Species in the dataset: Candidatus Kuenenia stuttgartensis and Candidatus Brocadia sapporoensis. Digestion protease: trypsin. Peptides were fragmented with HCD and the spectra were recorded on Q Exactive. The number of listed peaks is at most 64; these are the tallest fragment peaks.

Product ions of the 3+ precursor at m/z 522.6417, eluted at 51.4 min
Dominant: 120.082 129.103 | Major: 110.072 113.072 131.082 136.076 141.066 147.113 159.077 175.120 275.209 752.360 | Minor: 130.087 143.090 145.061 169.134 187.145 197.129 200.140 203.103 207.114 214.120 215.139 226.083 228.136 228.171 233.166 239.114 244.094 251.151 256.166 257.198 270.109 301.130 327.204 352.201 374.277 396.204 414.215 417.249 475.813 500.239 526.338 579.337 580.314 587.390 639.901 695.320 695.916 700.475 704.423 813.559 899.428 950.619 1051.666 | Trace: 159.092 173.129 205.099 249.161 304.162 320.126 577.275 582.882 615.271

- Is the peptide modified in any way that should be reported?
  Nope.

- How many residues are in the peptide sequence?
  Residue count: 14.

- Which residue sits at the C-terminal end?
  Lysine (K)

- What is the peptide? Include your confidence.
  GTENLTHLINVVKK, 99%

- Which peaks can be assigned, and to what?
  110.072 (imm. H); 129.103 (y1-18); 130.087 (y1-17); 131.082 (a2); 141.066 (b2-18); 147.113 (y1); 159.077 (b2); 257.198 (y2-18); 270.109 (b3-18); 275.209 (y2); 327.204 (int(INV)); 352.201 (int(LTH)); 374.277 (y3); 475.813 (y8^2); 526.338 (y9^2); 582.882 (y10^2); 587.390 (y5); 639.901 (y11^2); 695.916 (y12-17^2); 700.475 (y6); 704.423 (y12^2); 813.559 (y7); 950.619 (y8); 1051.666 (y9)

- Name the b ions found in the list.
  b2.

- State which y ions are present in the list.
  y1, y2, y3, y5, y6, y7, y8, y9, y10, y11 and y12.